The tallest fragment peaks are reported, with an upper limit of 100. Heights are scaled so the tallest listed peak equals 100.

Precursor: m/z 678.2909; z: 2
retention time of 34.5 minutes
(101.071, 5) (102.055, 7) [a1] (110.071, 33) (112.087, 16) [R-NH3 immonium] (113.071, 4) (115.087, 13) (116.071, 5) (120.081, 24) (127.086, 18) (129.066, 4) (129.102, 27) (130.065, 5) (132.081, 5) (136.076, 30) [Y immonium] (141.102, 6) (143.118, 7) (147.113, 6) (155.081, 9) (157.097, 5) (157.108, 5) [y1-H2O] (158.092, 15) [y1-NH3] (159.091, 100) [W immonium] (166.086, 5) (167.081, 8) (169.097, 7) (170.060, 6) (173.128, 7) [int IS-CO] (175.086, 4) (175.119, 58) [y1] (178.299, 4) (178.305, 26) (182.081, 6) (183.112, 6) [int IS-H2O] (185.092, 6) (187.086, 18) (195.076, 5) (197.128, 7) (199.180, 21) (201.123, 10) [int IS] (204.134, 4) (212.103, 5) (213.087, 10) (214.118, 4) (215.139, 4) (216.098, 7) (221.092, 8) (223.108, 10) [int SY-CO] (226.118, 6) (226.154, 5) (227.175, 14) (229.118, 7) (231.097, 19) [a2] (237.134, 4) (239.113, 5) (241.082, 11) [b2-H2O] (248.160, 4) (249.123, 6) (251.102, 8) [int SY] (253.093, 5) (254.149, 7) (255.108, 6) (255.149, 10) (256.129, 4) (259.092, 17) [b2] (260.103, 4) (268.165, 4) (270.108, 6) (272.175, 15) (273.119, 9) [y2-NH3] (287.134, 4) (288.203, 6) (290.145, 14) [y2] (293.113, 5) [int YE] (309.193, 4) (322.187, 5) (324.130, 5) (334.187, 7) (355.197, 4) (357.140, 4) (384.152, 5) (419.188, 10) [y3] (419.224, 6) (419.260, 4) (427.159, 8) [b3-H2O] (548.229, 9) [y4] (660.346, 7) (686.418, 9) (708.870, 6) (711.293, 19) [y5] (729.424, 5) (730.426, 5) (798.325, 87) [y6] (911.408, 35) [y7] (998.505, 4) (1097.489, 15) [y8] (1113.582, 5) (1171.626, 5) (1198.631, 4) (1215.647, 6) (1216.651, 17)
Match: EEWISYEEDR (prob. 0.99)
Modified residues: none; Elemental formula: C59H82N14O23; Theoretical neutral mass: 1354.5677 Da; Intensity explained: 48%; Backbone bonds with an ion: 8 of 9; From protein: Cytochrome b-c1 complex subunit 7 (O3P69_011198, A0AAW0SWE5); Protein positions: 79-88; Organism: Scylla paramamosain; Residues whose order the peaks leave open: none

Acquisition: In terms of species, the sample is from Scylla paramamosain. Digestion protease: trypsin. The peptide ions were fragmented by HCD; the mass spectrometer was Orbitrap Fusion Lumos.